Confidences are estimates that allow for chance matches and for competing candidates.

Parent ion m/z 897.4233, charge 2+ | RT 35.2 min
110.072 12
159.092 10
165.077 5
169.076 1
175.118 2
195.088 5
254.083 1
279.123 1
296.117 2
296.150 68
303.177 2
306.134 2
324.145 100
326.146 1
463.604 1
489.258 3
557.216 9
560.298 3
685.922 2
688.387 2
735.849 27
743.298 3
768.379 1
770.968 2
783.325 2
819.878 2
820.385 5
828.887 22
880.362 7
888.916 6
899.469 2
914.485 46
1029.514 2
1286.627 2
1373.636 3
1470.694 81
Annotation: 175.118 is y1 | 303.177 is y3 | 489.258 is y4 | 560.298 is y5 | 688.387 is y6 | 914.485 is y8 | 1029.514 is y9 | 1286.627 is y11 | 1373.636 is y12 | 1470.694 is y13 | 735.849 is y13²⁺ | 828.887 is y14²⁺ | 324.145 is b2 | 880.362 is b7 | 819.878 is y14-H2O²⁺ | 820.385 is y14-NH3²⁺ | 306.134 is b2-H2O | 296.150 is a2 | 888.916 is parent-NH3²⁺ | 557.216 is int. PSEQD | 110.072 is Imm-H | 159.092 is Imm-W
Candidate: HWPSEQDPEKAWGAR
Probability correct: 99%
Monoisotopic mass: 1792.8281 Da | Mass error: +2.2 ppm | Cleavages seen: 11 of 14 | Protein's organism: Homo sapiens | Measured neutral mass: 1792.832 Da | Order taken from the database: E5-Q6, P8-E9, G13-A14

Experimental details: The sample was taken from Homo sapiens. enzyme=trypsin. Fragmentation = HCD.